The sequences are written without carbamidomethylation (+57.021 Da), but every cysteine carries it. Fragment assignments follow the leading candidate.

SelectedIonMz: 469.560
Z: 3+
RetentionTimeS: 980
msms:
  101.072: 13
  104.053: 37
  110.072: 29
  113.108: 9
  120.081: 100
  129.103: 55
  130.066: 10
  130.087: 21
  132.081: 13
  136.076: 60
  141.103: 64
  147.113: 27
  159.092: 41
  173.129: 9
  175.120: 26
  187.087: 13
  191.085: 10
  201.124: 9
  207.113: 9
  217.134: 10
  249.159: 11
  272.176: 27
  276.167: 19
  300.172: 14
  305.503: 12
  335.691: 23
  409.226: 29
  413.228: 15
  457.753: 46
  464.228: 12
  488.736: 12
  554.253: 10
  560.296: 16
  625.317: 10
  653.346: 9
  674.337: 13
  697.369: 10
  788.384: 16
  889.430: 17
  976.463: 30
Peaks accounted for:
| m/z | ion |
|---|---|
| 104.053 | immonium M |
| 110.072 | immonium H |
| 120.081 | immonium F |
| 159.092 | immonium W |
| 175.120 | y1 |
| 272.176 | a2 |
| 276.167 | y2 |
| 300.172 | b2 |
| 413.228 | y3 |
| 488.736 | y8^2 |
| 554.253 | y9^2 |
| 560.296 | y4 |
| 674.337 | y5 |
| 788.384 | y6 |
| 889.430 | y7 |
| 976.463 | y8 |
Peptide matches:
#1 IWMSTNNFHTR (prob. 99%)
Formula: C62H91N19O17S | Calculated mass: 1405.6561 Da | Explained intensity: 46% | Bond coverage: 9 of 10 | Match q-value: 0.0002 | From protein: Uncharacterized protein (PF3D7_0722700, Q8IBM6) | Location: 9-19 | Protein's organism: Plasmodium falciparum | Residues the ladder does not order: I1-W2

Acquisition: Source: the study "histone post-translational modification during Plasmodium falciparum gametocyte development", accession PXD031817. Species: Plasmodium falciparum 3D7. Sample details: strain: 3D7; material: gametocytes; extract: acid-extracted histones, in-gel digest. The protein sample was treated with trypsin for digestion. The mass spectrometer was Q Exactive Plus.